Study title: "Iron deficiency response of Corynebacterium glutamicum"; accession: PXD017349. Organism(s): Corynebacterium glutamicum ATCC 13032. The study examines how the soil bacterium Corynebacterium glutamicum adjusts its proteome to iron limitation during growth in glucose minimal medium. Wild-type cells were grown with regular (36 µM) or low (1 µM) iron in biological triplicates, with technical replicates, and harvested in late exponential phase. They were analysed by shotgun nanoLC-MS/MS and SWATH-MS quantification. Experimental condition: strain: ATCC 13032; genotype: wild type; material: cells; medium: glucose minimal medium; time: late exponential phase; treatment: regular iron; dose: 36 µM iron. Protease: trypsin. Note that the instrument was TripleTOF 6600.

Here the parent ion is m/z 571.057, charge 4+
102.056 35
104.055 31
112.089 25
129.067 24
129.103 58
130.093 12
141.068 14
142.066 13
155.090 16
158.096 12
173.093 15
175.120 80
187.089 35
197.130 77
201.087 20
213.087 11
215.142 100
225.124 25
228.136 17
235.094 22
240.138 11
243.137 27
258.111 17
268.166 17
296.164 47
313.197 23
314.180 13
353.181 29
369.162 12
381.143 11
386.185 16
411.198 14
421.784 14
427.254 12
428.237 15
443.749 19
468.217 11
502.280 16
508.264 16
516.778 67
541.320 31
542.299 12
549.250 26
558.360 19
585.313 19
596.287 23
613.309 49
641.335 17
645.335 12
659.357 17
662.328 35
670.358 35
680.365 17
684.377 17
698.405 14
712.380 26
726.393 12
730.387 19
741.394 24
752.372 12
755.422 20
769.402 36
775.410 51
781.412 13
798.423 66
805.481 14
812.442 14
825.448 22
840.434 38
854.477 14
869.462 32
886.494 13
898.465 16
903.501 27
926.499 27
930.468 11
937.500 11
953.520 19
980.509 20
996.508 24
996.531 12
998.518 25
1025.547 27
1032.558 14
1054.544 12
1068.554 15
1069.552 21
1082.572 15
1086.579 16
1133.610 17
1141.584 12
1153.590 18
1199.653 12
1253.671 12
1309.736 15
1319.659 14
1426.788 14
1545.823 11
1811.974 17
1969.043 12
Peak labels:
- y1 +R, 175.120
- y4 +LNR, 558.360
- y8, 886.494
- y8++, 443.749
- y8+++, 296.164
- y9++ +E, 508.264
- y10 +A, 1086.579
- y11 +L, 1199.653
- y13 +VQ, 1426.788
- y16 +NDR, 1811.974
- y19+++ +AGV, 680.365
- b2 +EL, 243.137
- b10, 1082.572
- y1-NH3, 158.096
- y3-H2O, 427.254
- y3-NH3, 428.237
- y4-NH3, 541.320
- y5-NH3, 670.358
- y6-NH3, 741.394
- y7-NH3, 798.423
- y8-NH3, 869.462
- y9-NH3, 998.518
- y10-H2O, 1068.554
- y10-NH3, 1069.552
- y15-H2O++, 840.434
- b2-H2O, 225.124
- b4-H2O, 353.181
- a1, 102.056
- a2, 215.142
- internal AGV, 228.136
- internal EAG, 258.111
Peptide matches: {"ELAGVNDRVQLAEAGAELNRR": 0.90}
Modifications: none; Elemental formula: C94H161N33O33; Bonds covered: 9 of 20; Organism: Corynebacterium glutamicum; Measured neutral mass: 2280.199 Da